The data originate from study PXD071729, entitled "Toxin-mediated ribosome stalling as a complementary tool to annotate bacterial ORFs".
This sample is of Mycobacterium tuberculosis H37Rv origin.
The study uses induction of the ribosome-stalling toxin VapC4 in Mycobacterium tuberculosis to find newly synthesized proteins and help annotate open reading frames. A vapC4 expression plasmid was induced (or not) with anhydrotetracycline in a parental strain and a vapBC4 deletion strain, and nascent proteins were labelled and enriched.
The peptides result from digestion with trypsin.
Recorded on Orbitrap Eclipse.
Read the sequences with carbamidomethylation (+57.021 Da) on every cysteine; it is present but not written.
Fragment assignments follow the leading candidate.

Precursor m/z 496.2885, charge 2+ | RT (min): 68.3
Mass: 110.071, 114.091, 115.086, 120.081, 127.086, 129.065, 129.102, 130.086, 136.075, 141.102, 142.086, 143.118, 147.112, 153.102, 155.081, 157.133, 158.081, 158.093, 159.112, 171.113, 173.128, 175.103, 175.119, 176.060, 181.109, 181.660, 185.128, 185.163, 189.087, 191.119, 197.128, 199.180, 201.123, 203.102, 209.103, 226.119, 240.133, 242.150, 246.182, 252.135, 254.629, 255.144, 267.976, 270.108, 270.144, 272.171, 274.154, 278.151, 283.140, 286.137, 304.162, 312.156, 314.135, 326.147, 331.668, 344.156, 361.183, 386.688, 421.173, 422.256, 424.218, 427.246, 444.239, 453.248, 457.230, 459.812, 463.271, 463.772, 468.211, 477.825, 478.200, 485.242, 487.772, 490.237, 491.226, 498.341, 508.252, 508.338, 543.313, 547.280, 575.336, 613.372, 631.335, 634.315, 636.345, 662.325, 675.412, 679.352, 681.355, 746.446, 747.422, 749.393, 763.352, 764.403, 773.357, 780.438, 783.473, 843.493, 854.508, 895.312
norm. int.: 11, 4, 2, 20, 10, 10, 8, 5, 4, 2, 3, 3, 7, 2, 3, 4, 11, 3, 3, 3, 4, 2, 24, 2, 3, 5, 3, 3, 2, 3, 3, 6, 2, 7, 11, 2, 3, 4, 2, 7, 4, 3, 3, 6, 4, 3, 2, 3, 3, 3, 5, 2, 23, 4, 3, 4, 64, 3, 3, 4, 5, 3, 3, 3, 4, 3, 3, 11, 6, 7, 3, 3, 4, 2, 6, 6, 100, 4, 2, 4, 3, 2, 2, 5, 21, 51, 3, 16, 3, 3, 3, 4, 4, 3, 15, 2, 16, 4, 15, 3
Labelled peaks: y1 = 175.12 | y7 = 783.47 | y8 = 854.51 | b2 = 209.10 | imm. H = 110.07 | y4 = 498.34 | b6++ = 304.16 | parent-NH3++ = 487.77 | y2-NH3 = 255.14 | y1-NH3 = 158.09 | y2 = 272.17 | a2 = 181.11 | y5 = 613.37
Ranking:
* HAGLDLLPR | 0.90
Modified residues: none; Chemical formula: C44H74N14O12; Monoisotopic mass: 990.5611 Da; Explained intensity: 15%; Backbone bonds with an ion: 7 of 8; Protein: HTH-type transcriptional regulator Mce2R (mce2R, P9WMG5); Species: Mycobacterium tuberculosis; Observed mass: 990.562 Da; Stretches of unproven order: G3-L4